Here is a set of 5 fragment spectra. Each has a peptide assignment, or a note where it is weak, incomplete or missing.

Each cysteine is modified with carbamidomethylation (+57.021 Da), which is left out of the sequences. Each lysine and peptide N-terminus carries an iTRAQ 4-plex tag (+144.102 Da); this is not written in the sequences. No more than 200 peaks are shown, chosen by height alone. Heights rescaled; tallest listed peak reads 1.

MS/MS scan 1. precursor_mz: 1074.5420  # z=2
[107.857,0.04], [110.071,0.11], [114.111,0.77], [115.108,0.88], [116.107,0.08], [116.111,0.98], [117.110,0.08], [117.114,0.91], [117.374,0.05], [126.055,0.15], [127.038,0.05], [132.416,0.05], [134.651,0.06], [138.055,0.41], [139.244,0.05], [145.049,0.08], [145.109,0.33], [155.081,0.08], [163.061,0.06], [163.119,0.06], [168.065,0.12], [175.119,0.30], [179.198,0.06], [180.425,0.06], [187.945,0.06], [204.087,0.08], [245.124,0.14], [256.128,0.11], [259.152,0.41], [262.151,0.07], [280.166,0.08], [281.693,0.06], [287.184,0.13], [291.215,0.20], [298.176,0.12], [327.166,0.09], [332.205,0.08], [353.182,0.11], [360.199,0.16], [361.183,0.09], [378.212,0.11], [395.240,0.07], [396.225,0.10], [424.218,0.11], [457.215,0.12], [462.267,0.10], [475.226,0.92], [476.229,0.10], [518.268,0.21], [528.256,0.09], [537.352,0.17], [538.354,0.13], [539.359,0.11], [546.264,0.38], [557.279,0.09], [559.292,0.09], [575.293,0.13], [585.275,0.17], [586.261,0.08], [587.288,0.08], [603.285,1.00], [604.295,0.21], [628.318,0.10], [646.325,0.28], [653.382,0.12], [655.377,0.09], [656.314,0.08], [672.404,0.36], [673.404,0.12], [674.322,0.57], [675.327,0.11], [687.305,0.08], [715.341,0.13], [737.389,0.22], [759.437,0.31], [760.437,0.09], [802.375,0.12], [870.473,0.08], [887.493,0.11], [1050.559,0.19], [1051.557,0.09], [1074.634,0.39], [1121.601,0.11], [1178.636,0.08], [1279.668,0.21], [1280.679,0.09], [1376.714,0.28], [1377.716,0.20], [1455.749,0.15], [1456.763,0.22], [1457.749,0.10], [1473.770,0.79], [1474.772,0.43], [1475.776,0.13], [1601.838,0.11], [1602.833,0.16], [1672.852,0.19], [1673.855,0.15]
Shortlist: unknown

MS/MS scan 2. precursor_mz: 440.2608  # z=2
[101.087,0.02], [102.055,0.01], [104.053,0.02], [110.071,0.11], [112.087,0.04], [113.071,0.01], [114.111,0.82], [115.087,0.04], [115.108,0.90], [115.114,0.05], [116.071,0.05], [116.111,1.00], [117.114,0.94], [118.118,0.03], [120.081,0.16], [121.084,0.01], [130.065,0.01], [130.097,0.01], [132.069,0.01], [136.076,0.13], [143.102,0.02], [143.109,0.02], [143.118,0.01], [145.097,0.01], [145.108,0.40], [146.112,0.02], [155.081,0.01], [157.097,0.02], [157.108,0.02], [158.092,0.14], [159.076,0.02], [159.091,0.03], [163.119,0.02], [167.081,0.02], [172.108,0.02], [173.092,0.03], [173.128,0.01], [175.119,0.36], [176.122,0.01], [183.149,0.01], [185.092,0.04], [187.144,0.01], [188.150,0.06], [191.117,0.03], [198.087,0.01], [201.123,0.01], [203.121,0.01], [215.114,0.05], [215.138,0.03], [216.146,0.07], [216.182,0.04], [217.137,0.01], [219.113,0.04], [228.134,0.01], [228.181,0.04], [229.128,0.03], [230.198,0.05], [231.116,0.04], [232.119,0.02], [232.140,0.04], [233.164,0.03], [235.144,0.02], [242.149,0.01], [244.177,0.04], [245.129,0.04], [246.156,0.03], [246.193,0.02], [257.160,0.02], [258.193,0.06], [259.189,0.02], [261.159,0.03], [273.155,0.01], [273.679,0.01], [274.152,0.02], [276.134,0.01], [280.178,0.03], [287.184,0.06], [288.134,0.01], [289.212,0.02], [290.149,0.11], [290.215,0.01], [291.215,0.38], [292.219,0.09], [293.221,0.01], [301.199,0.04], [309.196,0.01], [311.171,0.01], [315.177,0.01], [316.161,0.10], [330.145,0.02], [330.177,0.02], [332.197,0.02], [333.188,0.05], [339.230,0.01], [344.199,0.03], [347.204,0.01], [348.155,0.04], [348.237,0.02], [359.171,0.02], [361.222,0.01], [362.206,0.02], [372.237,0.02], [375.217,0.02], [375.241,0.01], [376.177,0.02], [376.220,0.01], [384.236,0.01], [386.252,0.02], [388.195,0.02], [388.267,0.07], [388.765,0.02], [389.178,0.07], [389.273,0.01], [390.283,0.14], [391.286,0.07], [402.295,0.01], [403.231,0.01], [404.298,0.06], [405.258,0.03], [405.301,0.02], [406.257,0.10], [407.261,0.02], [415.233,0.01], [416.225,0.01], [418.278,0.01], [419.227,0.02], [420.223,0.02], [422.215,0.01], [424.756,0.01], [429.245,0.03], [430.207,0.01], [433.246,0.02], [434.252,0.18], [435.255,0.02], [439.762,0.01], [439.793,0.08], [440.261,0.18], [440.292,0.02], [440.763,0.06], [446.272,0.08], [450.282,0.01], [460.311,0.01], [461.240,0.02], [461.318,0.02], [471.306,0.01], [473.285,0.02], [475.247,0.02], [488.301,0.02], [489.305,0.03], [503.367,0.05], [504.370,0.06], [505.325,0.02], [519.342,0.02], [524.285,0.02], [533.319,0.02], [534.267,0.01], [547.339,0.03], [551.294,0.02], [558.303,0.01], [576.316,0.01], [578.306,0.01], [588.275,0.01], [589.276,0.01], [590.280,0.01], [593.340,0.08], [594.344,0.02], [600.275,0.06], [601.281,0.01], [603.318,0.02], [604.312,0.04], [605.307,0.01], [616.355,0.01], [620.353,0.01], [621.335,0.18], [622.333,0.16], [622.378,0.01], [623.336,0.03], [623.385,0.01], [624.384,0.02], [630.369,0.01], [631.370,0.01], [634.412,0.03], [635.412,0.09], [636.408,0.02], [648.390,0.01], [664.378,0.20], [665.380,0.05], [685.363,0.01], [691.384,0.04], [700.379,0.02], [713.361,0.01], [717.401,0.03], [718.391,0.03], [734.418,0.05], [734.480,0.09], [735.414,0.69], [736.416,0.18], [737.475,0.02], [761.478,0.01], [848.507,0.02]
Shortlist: {"AAFLTGR": "90%"}
Labelled peaks:
ion	m/z
imm. R-NH3	112.087
tag reporter	114.111
tag reporter	115.108
tag reporter	115.114
tag reporter	116.111
tag reporter	117.114
tag reporter 13C	118.118
imm. F	120.081
imm. F 13C	121.084
intact tag	145.108
intact tag 13C	146.112
y1-H2O+	157.108
y1-NH3+	158.092
y1+	175.119
y1+ 13C	176.122
a1+	188.150
y2-NH3+	215.114
b1+	216.146
y2+	232.140
a2+	259.189
b2+	287.184
y3-H2O+	315.177
y3-NH3+	316.161
internal AFL	332.197
y3+	333.188
internal FLT-H2O	344.199
internal FLT	362.206
a3+	406.257
a3+ 13C	407.261
internal FLTG	419.227
y4-NH3+	429.245
internal AFLT	433.246
b3+	434.252
b3+ 13C	435.255
precursor++	440.261
precursor++ 13C	440.763
y4+	446.272
a4+	519.342
b4+	547.339
y5-NH3+	576.316
y5+	593.340
y5+ 13C	594.344
b5-H2O+	630.369
b5-H2O+ 13C	631.370
b5+	648.390
y6+	664.378
y6+ 13C	665.380

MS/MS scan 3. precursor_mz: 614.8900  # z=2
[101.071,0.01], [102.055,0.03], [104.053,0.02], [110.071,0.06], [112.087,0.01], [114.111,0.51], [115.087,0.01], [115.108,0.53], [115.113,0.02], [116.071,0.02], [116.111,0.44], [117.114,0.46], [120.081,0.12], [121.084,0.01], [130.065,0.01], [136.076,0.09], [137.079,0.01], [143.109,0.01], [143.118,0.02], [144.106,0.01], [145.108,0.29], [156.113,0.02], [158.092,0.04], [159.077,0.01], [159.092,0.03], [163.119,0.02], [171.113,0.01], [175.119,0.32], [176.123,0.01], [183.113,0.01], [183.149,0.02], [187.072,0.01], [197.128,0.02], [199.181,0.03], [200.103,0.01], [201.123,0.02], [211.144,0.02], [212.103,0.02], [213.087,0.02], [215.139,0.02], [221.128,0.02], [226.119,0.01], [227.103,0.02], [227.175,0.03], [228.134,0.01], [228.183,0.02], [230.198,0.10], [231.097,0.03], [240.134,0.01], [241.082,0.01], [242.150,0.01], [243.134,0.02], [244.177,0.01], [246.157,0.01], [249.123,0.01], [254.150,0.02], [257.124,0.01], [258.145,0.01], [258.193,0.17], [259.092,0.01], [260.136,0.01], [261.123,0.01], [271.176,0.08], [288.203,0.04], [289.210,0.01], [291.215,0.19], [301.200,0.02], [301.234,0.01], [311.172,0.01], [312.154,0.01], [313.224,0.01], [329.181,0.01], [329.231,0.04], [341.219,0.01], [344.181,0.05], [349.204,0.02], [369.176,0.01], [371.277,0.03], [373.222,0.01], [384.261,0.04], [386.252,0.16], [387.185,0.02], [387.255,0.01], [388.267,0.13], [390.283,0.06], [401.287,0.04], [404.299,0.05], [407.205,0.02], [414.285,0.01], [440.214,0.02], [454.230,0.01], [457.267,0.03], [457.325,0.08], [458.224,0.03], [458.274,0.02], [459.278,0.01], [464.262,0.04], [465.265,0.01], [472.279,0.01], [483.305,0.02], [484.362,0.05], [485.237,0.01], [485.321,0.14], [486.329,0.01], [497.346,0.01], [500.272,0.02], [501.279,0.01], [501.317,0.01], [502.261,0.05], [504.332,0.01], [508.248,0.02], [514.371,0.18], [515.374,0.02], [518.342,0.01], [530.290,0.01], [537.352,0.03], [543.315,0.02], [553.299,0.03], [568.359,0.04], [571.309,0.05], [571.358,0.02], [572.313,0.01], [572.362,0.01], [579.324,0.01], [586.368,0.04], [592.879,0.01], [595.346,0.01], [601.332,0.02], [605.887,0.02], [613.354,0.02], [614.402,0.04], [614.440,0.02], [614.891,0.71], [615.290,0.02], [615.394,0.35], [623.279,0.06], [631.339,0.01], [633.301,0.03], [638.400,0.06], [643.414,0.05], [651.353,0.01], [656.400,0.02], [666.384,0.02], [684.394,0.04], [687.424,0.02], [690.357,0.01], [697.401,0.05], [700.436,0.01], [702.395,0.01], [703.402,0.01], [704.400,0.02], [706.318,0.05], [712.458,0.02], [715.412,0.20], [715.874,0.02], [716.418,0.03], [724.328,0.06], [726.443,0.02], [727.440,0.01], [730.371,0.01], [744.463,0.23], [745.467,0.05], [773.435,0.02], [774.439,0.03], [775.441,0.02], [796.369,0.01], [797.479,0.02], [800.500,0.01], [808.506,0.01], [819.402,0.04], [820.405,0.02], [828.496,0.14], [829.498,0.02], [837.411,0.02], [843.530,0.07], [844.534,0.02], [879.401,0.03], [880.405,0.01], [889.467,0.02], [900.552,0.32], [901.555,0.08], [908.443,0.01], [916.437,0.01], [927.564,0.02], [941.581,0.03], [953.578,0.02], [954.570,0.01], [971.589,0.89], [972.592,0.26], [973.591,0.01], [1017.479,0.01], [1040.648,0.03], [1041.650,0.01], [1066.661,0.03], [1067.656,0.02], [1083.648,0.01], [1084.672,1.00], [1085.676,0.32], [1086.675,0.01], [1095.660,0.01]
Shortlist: {"LTQEVLLLR": "35%", "LQTEVLLLR": "15%", "LTQVELLLR": "10%"}
Labelled peaks, taking the likeliest candidate:
ion	m/z
imm. Q	101.071
imm. E	102.055
imm. R-NH3	112.087
tag reporter	114.111
tag reporter	115.108
tag reporter	115.113
tag reporter	116.111
tag reporter	117.114
intact tag	145.108
y1-NH3+	158.092
y1+	175.119
y1+ 13C	176.123
a1+	230.198
b1+	258.193
y2-NH3+	271.176
y2+	288.203
y3-NH3+	384.261
y3+	401.287
internal TQEV	458.224
y4-NH3+	497.346
y4+	514.371
y4+ 13C	515.374
precursor-H2O++	605.887
precursor++	614.891
precursor++ 13C	615.394
b5-H2O+	697.401
b5+	715.412
b5+ 13C	716.418
a6+	800.500
b6+	828.496
b6+ 13C	829.498
b7+	941.581
y8-H2O+	953.578
y8+	971.589
y8+ 13C	972.592
y8+ 13C2	973.591

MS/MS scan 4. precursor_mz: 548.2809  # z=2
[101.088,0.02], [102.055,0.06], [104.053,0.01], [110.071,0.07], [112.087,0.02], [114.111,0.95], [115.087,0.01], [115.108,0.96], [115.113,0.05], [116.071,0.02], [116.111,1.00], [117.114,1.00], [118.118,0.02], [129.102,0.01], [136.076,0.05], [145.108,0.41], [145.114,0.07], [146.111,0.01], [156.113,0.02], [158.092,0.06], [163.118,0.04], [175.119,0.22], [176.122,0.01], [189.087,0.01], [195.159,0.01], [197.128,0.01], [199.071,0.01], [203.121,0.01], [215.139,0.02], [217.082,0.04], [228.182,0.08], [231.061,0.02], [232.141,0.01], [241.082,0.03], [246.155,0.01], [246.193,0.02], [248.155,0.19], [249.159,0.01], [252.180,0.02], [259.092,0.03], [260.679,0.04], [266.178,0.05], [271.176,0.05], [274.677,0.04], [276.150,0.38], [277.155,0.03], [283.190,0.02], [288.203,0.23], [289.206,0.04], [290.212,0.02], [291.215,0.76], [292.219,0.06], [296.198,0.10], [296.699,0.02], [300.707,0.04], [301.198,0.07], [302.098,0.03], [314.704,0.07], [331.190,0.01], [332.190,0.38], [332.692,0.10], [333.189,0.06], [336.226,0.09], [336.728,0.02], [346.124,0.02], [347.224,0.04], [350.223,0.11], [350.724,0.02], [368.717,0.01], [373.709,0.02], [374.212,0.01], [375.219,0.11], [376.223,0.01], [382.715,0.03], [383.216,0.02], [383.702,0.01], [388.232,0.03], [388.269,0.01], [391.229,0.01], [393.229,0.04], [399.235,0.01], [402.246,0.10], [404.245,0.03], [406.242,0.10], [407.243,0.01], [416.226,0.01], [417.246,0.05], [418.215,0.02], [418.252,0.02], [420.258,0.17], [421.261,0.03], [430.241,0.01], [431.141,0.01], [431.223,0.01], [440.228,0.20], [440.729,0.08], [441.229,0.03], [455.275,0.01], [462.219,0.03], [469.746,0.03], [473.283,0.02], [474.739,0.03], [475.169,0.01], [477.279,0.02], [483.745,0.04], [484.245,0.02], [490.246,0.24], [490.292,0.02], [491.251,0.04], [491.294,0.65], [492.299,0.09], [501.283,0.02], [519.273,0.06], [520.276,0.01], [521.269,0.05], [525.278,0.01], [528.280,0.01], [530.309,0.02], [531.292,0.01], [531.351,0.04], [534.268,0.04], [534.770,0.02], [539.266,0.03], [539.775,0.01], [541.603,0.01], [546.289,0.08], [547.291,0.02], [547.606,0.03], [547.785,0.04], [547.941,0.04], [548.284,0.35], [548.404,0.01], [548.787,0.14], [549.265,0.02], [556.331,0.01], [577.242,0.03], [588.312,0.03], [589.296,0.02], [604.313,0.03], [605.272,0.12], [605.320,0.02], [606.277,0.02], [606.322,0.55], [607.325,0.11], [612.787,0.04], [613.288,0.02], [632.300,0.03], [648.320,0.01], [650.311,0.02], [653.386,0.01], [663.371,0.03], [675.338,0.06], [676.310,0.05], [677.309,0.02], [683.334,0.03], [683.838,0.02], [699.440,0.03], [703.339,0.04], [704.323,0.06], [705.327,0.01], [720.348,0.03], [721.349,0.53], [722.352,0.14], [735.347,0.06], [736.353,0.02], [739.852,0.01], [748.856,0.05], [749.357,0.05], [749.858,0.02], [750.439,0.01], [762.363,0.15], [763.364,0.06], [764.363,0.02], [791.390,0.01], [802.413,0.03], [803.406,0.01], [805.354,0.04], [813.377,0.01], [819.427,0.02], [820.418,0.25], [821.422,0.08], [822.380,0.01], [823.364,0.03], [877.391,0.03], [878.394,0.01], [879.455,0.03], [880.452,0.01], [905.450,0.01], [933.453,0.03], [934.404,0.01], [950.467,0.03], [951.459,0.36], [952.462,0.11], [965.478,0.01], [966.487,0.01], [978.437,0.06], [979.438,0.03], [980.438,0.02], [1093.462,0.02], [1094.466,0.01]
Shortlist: {"MEGDVEK": "30%", "MEGDIDK": "25%"}
Labelled peaks, taking the likeliest candidate:
ion	m/z
imm. E	102.055
imm. M	104.053
tag reporter	114.111
tag reporter	115.108
tag reporter	115.113
tag reporter	116.111
tag reporter	117.114
tag reporter 13C	118.118
intact tag	145.108
intact tag 13C	146.111
a1+	248.155
a1+ 13C	249.159
b1+	276.150
b1+ 13C	277.155
y1+	291.215
y1+ 13C	292.219
internal EGD	302.098
y2-H2O+	402.246
y2+	420.258
y2+ 13C	421.261
b3+	462.219
precursor-NH3++	539.775
precursor++	548.284
precursor++ 13C	548.787
b4+	577.242
a5+	648.320
b5+	676.310
b5+ 13C	677.309
y6-H2O+	802.413
b6+	805.354
y6+	820.418
y6+ 13C	821.422

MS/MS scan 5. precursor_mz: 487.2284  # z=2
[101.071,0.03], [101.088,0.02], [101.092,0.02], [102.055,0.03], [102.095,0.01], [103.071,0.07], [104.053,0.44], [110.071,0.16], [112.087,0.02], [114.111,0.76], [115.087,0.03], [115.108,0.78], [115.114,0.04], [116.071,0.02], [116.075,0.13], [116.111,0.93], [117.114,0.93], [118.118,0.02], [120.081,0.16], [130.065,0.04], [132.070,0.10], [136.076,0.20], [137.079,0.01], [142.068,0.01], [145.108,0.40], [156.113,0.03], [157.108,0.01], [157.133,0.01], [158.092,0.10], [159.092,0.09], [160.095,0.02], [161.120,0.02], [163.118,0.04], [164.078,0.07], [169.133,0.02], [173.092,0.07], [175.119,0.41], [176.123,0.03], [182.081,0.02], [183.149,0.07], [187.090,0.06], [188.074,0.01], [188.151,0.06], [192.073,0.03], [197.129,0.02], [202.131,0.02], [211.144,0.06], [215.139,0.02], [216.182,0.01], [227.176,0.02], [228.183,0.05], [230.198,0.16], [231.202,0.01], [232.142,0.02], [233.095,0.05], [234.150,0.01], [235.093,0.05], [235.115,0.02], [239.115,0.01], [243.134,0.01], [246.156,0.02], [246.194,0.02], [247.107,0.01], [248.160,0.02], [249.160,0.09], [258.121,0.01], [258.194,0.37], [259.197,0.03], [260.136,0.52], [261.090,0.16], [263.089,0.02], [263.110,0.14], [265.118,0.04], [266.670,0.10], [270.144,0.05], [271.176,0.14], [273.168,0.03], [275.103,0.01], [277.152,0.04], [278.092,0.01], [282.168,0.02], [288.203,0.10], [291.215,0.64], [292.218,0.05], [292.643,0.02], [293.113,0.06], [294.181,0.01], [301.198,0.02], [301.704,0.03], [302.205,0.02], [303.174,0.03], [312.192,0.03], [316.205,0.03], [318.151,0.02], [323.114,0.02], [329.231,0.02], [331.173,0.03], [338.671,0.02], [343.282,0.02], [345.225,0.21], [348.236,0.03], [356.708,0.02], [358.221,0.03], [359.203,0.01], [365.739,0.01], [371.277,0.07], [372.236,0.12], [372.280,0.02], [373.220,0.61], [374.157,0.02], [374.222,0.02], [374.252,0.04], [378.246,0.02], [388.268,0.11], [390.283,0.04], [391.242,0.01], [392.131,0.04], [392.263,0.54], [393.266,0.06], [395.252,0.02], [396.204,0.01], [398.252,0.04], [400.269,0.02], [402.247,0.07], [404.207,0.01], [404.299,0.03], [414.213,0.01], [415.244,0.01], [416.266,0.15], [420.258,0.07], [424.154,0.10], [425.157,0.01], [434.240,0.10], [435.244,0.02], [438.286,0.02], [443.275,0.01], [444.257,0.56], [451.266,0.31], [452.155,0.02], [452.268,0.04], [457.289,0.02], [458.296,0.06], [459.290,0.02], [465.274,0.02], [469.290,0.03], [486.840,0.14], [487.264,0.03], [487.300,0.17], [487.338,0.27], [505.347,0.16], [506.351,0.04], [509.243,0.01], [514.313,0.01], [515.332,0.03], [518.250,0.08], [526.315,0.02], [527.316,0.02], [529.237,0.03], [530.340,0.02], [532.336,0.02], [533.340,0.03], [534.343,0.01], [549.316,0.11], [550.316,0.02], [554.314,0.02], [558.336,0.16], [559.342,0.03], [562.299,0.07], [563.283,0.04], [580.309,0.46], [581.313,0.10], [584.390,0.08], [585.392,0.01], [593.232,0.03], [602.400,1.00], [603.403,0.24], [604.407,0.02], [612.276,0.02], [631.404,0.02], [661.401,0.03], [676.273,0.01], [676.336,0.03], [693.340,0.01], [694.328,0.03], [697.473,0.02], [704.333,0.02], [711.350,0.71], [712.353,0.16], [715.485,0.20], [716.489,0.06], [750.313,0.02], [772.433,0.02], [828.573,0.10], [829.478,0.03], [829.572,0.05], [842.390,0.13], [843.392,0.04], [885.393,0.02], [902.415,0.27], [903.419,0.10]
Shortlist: none found

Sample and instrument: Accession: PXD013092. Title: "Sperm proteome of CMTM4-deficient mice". This sample is of Mus musculus origin. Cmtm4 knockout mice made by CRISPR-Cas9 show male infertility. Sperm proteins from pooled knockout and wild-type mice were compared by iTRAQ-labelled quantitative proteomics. Sample details: material: sperm; itraq mix: Cmtm4 knockout and wild type. Protein digestion was performed with trypsin. Which instrument? Q Exactive.